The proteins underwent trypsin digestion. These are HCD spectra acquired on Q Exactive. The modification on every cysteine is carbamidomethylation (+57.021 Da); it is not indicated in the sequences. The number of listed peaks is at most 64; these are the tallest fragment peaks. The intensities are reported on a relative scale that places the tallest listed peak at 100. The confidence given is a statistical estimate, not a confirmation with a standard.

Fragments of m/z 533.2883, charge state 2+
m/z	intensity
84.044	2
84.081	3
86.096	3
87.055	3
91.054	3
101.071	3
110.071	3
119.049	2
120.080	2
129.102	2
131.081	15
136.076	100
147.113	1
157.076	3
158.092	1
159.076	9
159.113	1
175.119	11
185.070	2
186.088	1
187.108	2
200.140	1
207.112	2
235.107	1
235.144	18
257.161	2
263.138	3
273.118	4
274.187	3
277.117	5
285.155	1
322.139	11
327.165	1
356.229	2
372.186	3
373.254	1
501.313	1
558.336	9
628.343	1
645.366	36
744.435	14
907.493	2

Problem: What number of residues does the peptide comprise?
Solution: 10 amino acid residues.

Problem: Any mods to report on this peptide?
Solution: The answer is no.

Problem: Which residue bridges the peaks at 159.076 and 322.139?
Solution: That is a gap of 163.063, so it matches tyrosine (Y) (residue mass 163.063).

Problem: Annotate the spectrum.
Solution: imm. Q-NH3 84.044, imm. Q 101.071, a2 131.081, imm. Y 136.076, y1-NH3 158.092, b2 159.076, int VS-CO 159.113, y1 175.119, int GQ 186.088, int VS 187.108, int AY-CO 207.112, int AY 235.107, int YV-CO 235.144, y2-NH3 257.161, int YV 263.138, int SGQ 273.118, y2 274.187, int GQV 285.155, b3 322.139, y3-NH3 356.229, int VSGQ 372.186, y3 373.254, y4 501.313, y5 558.336, y6-NH3 628.343, y6 645.366, y7 744.435, y8 907.493

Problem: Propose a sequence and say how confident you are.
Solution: {"SAYVSGQVVR": 0.99}

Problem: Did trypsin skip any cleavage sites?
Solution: Zero missed sites.